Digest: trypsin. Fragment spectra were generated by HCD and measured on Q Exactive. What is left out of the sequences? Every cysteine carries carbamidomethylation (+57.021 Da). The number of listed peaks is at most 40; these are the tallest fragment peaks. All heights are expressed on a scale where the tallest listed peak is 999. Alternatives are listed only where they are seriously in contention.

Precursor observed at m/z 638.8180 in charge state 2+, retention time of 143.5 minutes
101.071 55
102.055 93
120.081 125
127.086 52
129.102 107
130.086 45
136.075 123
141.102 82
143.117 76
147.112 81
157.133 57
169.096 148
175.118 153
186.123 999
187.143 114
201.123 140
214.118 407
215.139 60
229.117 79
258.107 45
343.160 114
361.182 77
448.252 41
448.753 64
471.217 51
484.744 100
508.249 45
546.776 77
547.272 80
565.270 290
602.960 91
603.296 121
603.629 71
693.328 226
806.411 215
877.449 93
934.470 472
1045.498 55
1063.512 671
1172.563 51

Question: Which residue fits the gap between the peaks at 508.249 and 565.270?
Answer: Between the peaks lies a gap of 57.021, matching glycine (G), for which the residue mass is 57.021.

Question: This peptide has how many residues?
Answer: The peptide is 12 residues long.

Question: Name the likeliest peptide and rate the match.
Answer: NVEGALQGFGER (0.99)

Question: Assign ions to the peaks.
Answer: imm Q (101.071), imm E (102.055), imm F (120.081), y1 (175.118), a2 (186.123), int(VE-CO) (201.123), b2 (214.118), int(VE) (229.117), int(EGA) (258.107), b3 (343.160), y3 (361.182), b5 (471.217), y4 (508.249), y5 (565.270), y6 (693.328), y7 (806.411), y8 (877.449), y9 (934.470), y10-H2O (1045.498), y10 (1063.512)

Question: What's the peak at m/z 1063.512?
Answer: Peak at m/z 1063.512, assigned y10: the last 10 residues (EGALQGFGER), charge 1+.

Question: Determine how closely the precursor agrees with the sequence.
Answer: The error is +0.5 ppm relative to the theoretical m/z of 638.8177.